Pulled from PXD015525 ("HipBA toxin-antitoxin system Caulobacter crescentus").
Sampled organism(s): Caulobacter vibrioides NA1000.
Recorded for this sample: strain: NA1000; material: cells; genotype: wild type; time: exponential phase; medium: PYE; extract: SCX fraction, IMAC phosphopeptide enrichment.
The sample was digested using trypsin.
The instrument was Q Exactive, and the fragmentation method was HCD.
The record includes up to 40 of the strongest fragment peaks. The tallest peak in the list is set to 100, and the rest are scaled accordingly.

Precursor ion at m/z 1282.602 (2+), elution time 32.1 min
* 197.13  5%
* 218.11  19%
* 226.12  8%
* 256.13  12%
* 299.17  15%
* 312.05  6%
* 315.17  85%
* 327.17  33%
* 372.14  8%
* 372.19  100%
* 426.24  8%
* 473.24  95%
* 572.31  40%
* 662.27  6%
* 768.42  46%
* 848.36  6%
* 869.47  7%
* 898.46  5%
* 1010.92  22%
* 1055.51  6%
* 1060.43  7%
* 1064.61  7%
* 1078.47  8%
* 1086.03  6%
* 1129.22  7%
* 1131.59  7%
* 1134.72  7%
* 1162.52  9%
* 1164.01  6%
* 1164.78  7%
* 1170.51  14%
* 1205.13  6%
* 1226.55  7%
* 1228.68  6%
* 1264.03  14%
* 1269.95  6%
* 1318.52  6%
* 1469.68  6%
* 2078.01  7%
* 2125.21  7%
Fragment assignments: 218.11 -> y2 | 315.17 -> y3 | 372.19 -> y4 | 473.24 -> y5 | 572.31 -> y6 | 768.42 -> y8 | 869.47 -> y9 | 662.27 -> b7-H2O | 848.36 -> b8-H2O | 197.13 -> internal PV | 226.12 -> internal GPA | 256.13 -> internal TGP | 299.17 -> internal GGLA | 327.17 -> internal TGPA
Ranked matches:
- SAVYDGSWTEWGGLADTPVVTGPAQ (prob. 0.90)
Formula: C115H166N28O39 | Monoisotopic mass: 2563.1867 Da | Share of listed intensity explained: 70% | Bond coverage: 7 of 24 | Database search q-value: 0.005